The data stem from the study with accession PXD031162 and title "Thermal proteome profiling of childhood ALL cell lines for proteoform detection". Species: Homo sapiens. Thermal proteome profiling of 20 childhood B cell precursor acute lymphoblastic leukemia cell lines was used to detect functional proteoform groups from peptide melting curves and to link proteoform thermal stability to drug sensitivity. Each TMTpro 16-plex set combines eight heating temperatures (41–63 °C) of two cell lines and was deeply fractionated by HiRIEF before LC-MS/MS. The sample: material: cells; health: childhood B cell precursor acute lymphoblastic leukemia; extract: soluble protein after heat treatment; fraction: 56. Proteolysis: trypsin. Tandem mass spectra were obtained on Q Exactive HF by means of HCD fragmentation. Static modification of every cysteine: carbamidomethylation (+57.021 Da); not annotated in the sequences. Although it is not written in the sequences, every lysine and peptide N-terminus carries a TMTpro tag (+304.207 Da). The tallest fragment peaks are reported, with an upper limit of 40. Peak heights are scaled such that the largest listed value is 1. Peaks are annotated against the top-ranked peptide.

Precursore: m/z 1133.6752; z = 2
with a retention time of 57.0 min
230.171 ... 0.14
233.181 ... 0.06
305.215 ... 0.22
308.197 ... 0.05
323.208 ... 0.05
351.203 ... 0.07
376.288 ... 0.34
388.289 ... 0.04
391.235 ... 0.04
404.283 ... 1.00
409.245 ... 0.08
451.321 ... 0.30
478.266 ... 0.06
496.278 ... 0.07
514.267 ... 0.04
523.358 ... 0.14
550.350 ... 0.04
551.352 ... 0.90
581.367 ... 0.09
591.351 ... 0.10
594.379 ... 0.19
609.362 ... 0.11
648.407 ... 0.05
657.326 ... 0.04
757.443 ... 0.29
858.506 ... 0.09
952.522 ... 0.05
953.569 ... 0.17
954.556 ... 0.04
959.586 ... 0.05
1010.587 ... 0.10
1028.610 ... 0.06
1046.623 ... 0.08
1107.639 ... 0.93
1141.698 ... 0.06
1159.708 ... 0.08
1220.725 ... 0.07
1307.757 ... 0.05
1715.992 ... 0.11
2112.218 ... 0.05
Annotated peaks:
451.321 → y1
594.379 → y2
757.443 → y3
953.569 → y5
1010.587 → y6
1107.639 → y7
1220.725 → y8
1307.757 → y9
1715.992 → y13
858.506 → y13 2+
404.283 → b1
551.352 → b2
648.407 → b3
959.586 → b6
1046.623 → b7
1159.708 → b8
1028.610 → b7-H2O
1141.698 → b8-H2O
376.288 → a1
523.358 → a2
308.197 → PPL internal
351.203 → PGPV internal
409.245 → PPLT internal
496.278 → PPLTS internal
514.267 → PGPVY internal
609.362 → PPLTSL internal
657.326 → PGPVYE(+14.02) internal
305.215 → intact tag
Ranking:
1. VFPPLTSLPGPVYE(+14.02)K: 90%
Calculated mass: 2265.3270 Da
Mass error: +3.9 ppm
Matched intensity: 88%
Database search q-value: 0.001
Protein: Rho GTPase-activating protein 4 (ARHGAP4, P98171)
Protein positions: 694-708
Observed mass: 2265.336 Da
Order taken from the database: P4-T6, P11-V12